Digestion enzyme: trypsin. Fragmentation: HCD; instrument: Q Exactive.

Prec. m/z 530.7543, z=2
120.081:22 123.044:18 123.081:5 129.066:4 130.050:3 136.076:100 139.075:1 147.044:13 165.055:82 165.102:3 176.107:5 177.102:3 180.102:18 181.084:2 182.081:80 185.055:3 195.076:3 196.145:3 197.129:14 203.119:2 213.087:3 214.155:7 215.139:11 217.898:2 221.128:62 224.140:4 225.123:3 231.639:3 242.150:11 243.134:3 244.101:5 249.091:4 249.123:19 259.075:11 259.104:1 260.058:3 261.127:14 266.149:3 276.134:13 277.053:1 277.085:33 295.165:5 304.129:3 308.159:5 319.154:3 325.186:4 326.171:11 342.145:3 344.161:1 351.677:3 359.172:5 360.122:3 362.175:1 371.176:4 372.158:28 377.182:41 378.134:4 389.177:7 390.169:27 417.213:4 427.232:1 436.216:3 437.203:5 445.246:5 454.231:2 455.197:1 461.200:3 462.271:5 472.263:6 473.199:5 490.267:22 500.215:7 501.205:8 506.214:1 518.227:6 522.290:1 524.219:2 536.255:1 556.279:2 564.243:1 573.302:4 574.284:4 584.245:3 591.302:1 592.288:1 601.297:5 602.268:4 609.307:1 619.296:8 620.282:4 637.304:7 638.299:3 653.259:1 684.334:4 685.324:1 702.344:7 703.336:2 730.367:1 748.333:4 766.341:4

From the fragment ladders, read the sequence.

Given a precursor m/z of 530.7543 and a charge of 2+, the neutral mass equals 1059.494 Da.

y ions read from the C-terminal end; the starting point is water plus a proton (19.018):
y1 182.081: +163.063 = Y
y2 295.165: +113.084 = L/I
y ion 684.334: +389.169 = residues not identified by this step
From the final y ion to the whole peptide (MH+): 376.17 = residues not identified by this step

b ions, from the N-terminus, starting at a proton (1.007):
b2 249.123: +248.116 = a gap consistent with F + T
b3 377.182: +128.059 = Q
b4 490.267: +113.085 = L/I
b5 637.304: +147.037 = M(+15.99)
b6 766.341: +129.037 = E
MH+ minus water minus the last b ion: 276.15 = a gap consistent with L/I + Y

So far the sequence reads {248.116}QLM(+15.99)ELY, with masses in place of the unread parts. Leu and Ile weigh the same, so both are written L.

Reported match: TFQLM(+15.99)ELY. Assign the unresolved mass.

248.116 Da is TF, whose residues add up to 248.116.
Peptide mass: 1059.495 Da (calculated).

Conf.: 0.99
Matched peaks: 120.08: imm(F), 136.08: imm(Y), 182.08: y_1, 214.16: internal QL-CO, 215.14: internal EL-CO, 221.13: a_2, 225.12: internal EL-H2O, 242.15: internal QL, 243.13: internal EL, 249.09: internal M(+15.99)E-CO, 249.12: b_2, 259.08: internal M(+15.99)E-H2O, 261.13: internal LM(+15.99), 276.13: internal FQ, 277.09: internal M(+15.99)E, 295.17: y_2, 359.17: b_3-H2O, 372.16: internal LM(+15.99)E-H2O, 377.18: b_3, 390.17: internal LM(+15.99)E, 462.27: a_4, 490.27: b_4, 518.23: internal QLM(+15.99)E, 536.26: internal FQLM(+15.99), 573.30: b_5-CH4SO, 609.31: a_5, 619.30: b_5-H2O, 620.28: b_5-NH3, 637.30: b_5, 684.33: y_5, 702.34: b_6-CH4SO, 748.33: b_6-H2O, 766.34: b_6